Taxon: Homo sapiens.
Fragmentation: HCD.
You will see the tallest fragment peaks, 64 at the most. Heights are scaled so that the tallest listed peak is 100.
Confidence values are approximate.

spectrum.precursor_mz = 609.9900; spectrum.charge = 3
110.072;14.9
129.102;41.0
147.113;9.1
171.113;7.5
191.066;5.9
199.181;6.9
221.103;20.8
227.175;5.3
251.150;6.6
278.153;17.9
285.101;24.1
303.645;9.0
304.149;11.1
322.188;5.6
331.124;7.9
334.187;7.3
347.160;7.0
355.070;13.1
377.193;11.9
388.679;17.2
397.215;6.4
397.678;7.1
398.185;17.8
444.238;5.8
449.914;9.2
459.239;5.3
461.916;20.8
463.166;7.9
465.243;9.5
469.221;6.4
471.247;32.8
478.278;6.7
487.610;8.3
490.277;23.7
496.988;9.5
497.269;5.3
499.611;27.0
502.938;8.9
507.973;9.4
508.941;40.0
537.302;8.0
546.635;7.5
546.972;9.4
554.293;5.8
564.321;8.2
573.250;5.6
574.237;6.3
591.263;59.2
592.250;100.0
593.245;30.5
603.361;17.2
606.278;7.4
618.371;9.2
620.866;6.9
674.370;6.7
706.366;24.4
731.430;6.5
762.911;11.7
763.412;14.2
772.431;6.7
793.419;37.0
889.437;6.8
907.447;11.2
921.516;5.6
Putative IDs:
  M[+15.9949]HLAHSTLKPAAHLIGD | secure
Monoisotopic mass: 1826.9461 Da | Mass error: +1.1 ppm | Share of listed intensity explained: 36% | Backbone bonds with an ion: 11 of 16 | Taxon: Homo sapiens | Precursor neutral mass: 1826.948 Da | Order not fixed by the main ion series: M1-H2, T7-L8, P10-A12, G16-D17
Explained peaks: 793.419 y8 | 706.366 b13^2 | 285.101 b2 | 490.277 internal PAAHL | 221.103 b2-CH4SO | 398.185 b3 | 603.361 internal PAAHLI | 388.679 b7-H2O^2 | 110.072 imm H | 763.412 b14^2 iso1 | 377.193 internal PAAH | 762.911 b14^2 | 907.447 b8 | 304.149 y3 | 303.645 b5^2 | 606.278 b5 | 334.187 b3-CH4SO | 347.160 b6^2 | 889.437 b8-H2O | 772.431 y15^2 | 469.221 b4 | 397.215 y8^2 | 191.066 y2 | 554.293 y5 | 921.516 y9 | 322.188 internal HLA